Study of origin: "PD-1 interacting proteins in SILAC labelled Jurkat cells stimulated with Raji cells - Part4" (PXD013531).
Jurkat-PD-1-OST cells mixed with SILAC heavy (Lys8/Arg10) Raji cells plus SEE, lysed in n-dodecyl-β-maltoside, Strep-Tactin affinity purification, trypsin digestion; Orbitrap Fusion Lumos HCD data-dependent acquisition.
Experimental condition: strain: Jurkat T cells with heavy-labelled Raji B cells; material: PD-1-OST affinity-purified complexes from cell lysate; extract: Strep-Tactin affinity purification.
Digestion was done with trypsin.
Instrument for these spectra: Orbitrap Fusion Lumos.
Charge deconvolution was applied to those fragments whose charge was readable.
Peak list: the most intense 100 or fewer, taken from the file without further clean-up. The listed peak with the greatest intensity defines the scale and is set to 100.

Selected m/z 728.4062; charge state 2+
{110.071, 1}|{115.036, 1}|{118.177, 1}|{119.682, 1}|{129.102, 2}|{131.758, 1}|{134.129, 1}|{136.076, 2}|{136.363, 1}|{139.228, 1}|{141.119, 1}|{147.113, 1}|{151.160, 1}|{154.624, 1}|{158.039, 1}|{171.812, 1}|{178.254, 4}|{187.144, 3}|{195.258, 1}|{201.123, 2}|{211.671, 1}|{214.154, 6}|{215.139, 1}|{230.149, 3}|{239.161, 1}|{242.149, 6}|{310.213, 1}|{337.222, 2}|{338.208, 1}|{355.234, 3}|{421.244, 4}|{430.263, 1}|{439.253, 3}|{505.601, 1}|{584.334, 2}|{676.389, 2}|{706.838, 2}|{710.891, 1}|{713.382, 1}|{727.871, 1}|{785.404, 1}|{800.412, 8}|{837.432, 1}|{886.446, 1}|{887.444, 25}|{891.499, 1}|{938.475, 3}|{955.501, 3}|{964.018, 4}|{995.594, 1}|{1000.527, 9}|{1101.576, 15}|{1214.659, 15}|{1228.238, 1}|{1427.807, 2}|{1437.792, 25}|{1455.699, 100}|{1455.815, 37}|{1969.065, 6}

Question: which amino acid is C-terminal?
R = arginine.

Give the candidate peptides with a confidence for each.
QLLTLSSELSQAR[Label:13C(6)15N(4)] - firm

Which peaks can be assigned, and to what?
214.154 a2 | 242.149 b2 | 337.222 b3-H2O | 338.208 b3-NH3 | 355.234 b3 | 439.253 b4-NH3 | 584.334 y5 | 713.382 y6 | 800.412 y7 | 887.444 y8 | 1000.527 y9 | 1101.576 y10 | 1214.659 y11

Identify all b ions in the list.
b2 and b3.

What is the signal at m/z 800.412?
The peak at m/z 800.412 comes from y7, that is, the last 7 residues (SELSQAR), charge 1+.

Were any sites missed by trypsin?
The peptide contains none.